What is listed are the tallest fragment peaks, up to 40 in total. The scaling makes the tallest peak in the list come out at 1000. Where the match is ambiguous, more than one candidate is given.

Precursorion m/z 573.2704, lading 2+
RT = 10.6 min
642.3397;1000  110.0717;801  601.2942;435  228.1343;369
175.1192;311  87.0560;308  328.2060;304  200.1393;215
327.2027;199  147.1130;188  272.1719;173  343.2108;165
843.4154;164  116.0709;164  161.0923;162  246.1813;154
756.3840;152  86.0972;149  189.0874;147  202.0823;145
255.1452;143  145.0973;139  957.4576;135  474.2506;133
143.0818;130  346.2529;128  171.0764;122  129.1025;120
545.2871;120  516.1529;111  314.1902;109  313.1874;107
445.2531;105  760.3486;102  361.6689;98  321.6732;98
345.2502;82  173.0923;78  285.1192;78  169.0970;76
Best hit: STNSNPAMAPR
Assignment confidence: very strong, 99%
Lower-ranked matches: n/a
Mods: none; Elemental formula: C45H76N16O17S; Error: -2.8 ppm; Backbone bonds with an ion: 9 of 10; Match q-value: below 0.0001; Taxon: Felis catus; Measured neutral mass: 1144.526 Da
Fragment annotation: 87.0560 [imm N], 161.0923 [a(2)], 171.0764 [b(2)-H2O], 175.1192 [y(1)], 189.0874 [b(2)], 255.1452 [y(2)-NH3], 272.1719 [y(2)], 285.1192 [b(3)-H2O], 321.6732 [y(6) 2+], 343.2108 [y(3)], 474.2506 [y(4)], 545.2871 [y(5)], 642.3397 [y(6)], 756.3840 [y(7)], 843.4154 [y(8)], 957.4576 [y(9)]

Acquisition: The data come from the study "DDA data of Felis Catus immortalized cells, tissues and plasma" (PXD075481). Taxonomy: Felis catus. Experimental condition: material: brain tissue; health: healthy. The enzyme used for digestion was trypsin. The fragmentation method was HCD, and the measurements were made on Q Exactive HF.